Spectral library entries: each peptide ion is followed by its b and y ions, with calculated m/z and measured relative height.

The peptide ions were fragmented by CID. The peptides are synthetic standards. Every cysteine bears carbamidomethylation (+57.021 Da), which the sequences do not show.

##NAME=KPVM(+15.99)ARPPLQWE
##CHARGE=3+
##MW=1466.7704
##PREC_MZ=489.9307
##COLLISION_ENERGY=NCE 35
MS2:
148.060   4 = y(1)+,
334.140   34 = y(2)+,
350.202   5 = b(6)++,
462.198   3 = y(3)+,
472.259   2 = b(4)+,
503.797   13 = b(9)++,
567.826   97 = b(10)++,
660.866   100 = b(11)++,
670.345   1 = y(11)++,
769.388   1 = y(6)+

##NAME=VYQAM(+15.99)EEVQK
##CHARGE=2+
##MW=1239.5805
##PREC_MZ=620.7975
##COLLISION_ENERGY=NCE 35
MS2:
263.139   25 = b(2)+,
275.171   13 = y(2)+,
374.240   21 = y(3)+,
390.184   3 = y(6)++,
391.198   29 = b(3)+,
462.235   14 = b(4)+,
489.732   78 = y(8)++,
503.282   22 = y(4)+,
571.263   49 = y(9)++,
609.270   11 = b(5)+,
632.325   24 = y(5)+,
738.313   11 = b(6)+,
779.360   32 = y(6)+,
850.398   100 = y(7)+,
867.355   19 = b(7)+,
966.424   21 = b(8)+,
978.456   65 = y(8)+,
1094.482   25 = b(9)+,
1141.519   2 = y(9)+

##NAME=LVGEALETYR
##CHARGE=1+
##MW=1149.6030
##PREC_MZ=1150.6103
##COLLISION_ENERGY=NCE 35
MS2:
338.182   2 = y(2)+,
439.230   25 = y(3)+,
470.261   3 = b(5)+,
568.273   4 = y(4)+,
583.345   5 = b(6)+,
681.357   5 = y(5)+,
712.388   4 = b(7)+,
752.394   100 = y(6)+,
813.435   4 = b(8)+,
881.436   5 = y(7)+,
938.458   10 = y(8)+,
976.499   4 = b(9)+,
1037.526   7 = y(9)+